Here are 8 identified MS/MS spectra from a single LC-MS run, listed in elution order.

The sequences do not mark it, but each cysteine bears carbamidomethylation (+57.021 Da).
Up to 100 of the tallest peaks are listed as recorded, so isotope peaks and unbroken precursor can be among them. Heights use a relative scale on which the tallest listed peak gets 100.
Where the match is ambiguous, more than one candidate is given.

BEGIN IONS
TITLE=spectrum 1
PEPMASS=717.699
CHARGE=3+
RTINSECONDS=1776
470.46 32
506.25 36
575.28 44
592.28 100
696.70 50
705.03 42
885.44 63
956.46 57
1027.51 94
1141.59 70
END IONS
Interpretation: KDELNEVGAAIYQKPM(+15.99)SNK (strong, 90%)
Cleavages seen: 5 of 18 | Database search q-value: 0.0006 | Observed mass: 2150.075 Da
Assigned peaks:
- 592.28: y5+
- 1027.51: b10+
- 885.44: b8+
- 956.46: b9+
- 506.25: y8++

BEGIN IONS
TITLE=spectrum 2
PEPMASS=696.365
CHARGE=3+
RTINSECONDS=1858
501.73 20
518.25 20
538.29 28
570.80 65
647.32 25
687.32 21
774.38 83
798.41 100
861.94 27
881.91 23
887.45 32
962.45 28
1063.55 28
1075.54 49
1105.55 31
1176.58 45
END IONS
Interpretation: KNPPTPYITSTLQQDAANK (strong, 90%)
Cleavages seen: 7 of 18 | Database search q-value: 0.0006 | Observed mass: 2086.073 Da
Assigned peaks:
- 798.41: b7+
- 774.38: y7+
- 1075.54: y10+
- 1176.58: y11+
- 887.45: y8+
- 538.29: b5+
- 518.25: y5+

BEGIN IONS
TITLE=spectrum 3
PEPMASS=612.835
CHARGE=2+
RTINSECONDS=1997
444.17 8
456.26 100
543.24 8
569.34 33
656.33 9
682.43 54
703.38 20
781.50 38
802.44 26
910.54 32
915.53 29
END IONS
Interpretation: GDAAEVLLPPSR (strong, 90%)
Cleavages seen: 5 of 11 | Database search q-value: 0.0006 | Observed mass: 1223.655 Da
Assigned peaks:
- 456.26: y4+
- 682.43: y6+
- 781.50: y7+
- 569.34: y5+
- 910.54: y8+
- 656.33: b7+
- 543.24: b6+
- 444.17: b5+

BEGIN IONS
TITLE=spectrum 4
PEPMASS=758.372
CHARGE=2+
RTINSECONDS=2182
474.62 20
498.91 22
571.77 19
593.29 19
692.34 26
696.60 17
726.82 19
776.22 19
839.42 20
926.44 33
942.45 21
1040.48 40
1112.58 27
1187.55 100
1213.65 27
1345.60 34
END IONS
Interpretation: VASAFNSFVESTEK (strong, 90%)
Cleavages seen: 7 of 13 | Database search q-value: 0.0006 | Observed mass: 1514.729 Da
Assigned peaks:
- 1187.55: y10+
- 1040.48: y9+
- 1345.60: y12+
- 926.44: y8+
- 692.34: y6+
- 839.42: y7+
- 593.29: y5+

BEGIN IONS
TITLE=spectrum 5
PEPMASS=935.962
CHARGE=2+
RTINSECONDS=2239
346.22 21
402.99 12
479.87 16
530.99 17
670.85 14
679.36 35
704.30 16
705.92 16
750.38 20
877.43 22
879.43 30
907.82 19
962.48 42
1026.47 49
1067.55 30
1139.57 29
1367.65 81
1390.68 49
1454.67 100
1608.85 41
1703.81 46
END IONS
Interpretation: VVFASNNIM(+15.99)EAVNQYR (strong, 90%)
Cleavages seen: 7 of 15 | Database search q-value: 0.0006 | Observed mass: 1869.909 Da
Assigned peaks:
- 1454.67: y12+
- 1367.65: y11+
- 1026.47: y8+
- 1390.68: y12-CH4SO+
- 679.36: y5+
- 879.43: y7+
- 1139.57: y9+
- 877.43: y15-H2O++
- 750.38: y6+

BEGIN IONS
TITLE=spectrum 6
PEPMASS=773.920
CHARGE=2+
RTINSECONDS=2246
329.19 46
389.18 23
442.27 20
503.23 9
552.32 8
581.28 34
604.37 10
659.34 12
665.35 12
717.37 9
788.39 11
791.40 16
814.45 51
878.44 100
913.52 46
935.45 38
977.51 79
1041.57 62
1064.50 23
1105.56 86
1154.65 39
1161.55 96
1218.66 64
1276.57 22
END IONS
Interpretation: SLQLQVSEM(+15.99)NLLR (strong, 90%)
Cleavages seen: 5 of 12 | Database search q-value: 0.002 | Observed mass: 1545.825 Da
Assigned peaks:
- 878.44: y7+
- 1105.56: y9+
- 977.51: y8+
- 1218.66: y10+
- 1041.57: y9-CH4SO+
- 913.52: y8-CH4SO+
- 442.27: b4+
- 791.40: y6+
- 665.35: y11-NH3++
- 552.32: b5-H2O+
Likely interfering peptide: AAEDPEFETFYTK/2 at m/z 774.35, with y5+ 659.34, y7+ 935.45, y8+ 1064.50, y9+ 1161.55, y10+ 1276.57

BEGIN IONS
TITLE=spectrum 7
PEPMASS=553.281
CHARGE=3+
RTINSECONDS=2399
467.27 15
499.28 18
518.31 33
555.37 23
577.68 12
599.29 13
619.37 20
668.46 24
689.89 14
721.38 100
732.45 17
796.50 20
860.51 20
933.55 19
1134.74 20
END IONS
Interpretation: SEDDLTHQLAM(+15.99)IIR (strong, 90%)
Cleavages seen: 5 of 13 | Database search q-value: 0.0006 | Observed mass: 1656.821 Da
Assigned peaks:
- 721.38: y12++
- 860.51: y7+
- 619.37: y5+
- 499.28: y8++
- 732.45: y6+

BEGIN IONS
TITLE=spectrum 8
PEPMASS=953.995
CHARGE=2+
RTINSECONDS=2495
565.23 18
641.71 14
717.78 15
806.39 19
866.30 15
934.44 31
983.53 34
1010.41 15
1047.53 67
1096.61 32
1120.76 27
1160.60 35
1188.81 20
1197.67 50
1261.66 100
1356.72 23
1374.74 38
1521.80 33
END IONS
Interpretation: TNVAM(+15.99)LTILQQLEM(+15.99)NR (strong, 90%)
Cleavages seen: 6 of 15 | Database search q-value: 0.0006 | Observed mass: 1905.975 Da
Assigned peaks:
- 1261.66: y10+
- 1047.53: y8+
- 1197.67: y10-CH4SO+
- 1374.74: y11+
- 1160.60: y9+
- 983.53: y8-CH4SO+
- 1096.61: y9-CH4SO+
- 934.44: y7+
- 1356.72: y11-H2O+
- 806.39: y6+

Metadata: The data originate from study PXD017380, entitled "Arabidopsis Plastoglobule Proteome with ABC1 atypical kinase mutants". Organism: Arabidopsis thaliana. Sample details: strain: Col-0; time: 2.5 weeks growth; medium: soil, 16 hour photoperiod. Proteolysis: trypsin. Tandem mass spectra were obtained on Q Exactive.